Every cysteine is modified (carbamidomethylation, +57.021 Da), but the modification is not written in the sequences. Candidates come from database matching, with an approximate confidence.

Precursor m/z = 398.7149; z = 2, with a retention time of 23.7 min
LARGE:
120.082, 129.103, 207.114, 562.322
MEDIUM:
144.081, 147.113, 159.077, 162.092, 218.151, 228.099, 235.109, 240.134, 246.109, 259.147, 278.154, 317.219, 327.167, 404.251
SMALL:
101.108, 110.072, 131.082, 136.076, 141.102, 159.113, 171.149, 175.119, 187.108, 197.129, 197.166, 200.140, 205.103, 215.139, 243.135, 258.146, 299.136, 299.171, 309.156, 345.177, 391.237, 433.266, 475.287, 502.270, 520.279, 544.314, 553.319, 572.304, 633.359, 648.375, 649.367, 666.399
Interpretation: SFSASVAK
Match probability: 99%
Error: +3.2 ppm | Matched intensity: 77% | Protein match: Cof-like hydrolase (FUT82_11570, A0A0B7GVP6) | Order not shown by the fragments: S1-F2
Matched peaks:
- y1, 147.11
- y2, 218.15
- y3, 317.22
- y4, 404.25
- y5, 475.29
- y6, 562.32
- b2, 235.11
- y1-H2O, 129.10
- y2-H2O, 200.14
- y6-H2O, 544.31
- a2, 207.11
- internal SA-CO, 131.08
- internal SA, 159.08
- internal SV-CO, 159.11
- internal SV, 187.11
- internal SAS-H2O, 228.10
- internal ASV-H2O, 240.13
- internal SAS, 246.11
- internal ASV, 258.15
- internal SASV, 345.18
- K immonium, 101.11
- F immonium, 120.08

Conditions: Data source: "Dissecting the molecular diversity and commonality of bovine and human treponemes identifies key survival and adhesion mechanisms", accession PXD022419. Experimental condition: material: cell pellet. The protein sample was treated with trypsin for digestion. Data were collected on Q Exactive.